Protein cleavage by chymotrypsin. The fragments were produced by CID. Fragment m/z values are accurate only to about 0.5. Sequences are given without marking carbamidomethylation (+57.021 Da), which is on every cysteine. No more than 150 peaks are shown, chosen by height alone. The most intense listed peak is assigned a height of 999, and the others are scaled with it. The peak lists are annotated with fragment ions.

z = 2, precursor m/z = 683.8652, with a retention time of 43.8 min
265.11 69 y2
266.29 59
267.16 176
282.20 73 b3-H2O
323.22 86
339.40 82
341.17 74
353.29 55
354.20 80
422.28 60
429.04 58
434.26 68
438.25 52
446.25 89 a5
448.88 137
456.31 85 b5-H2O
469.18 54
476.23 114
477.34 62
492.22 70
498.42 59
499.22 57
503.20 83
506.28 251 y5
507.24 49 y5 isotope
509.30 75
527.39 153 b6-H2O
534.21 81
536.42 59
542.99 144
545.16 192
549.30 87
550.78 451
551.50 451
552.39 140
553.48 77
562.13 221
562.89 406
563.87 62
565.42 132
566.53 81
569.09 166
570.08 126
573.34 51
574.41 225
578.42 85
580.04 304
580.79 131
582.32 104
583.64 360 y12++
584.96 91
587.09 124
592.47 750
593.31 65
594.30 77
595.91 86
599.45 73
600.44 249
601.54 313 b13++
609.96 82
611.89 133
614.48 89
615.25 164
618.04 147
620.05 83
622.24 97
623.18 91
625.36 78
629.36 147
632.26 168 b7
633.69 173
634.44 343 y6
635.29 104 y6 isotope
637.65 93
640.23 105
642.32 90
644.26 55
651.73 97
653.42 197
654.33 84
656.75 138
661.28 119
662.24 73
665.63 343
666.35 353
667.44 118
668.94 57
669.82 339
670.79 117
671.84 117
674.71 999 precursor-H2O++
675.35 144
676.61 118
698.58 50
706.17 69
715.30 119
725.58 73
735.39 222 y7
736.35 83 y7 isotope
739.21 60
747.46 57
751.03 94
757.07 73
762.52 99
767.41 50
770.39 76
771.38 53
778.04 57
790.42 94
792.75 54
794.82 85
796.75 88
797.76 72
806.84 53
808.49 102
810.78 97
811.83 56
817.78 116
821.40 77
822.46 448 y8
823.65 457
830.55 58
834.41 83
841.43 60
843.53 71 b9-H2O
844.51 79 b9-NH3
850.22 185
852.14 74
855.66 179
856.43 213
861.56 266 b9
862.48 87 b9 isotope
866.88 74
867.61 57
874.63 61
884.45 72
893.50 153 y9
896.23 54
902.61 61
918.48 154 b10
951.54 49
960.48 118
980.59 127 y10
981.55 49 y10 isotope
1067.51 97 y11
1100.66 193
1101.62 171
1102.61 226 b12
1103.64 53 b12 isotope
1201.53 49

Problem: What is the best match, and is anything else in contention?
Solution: VTVSSASTKGPSVF
Conf.: 99%
Other possibilities: n/a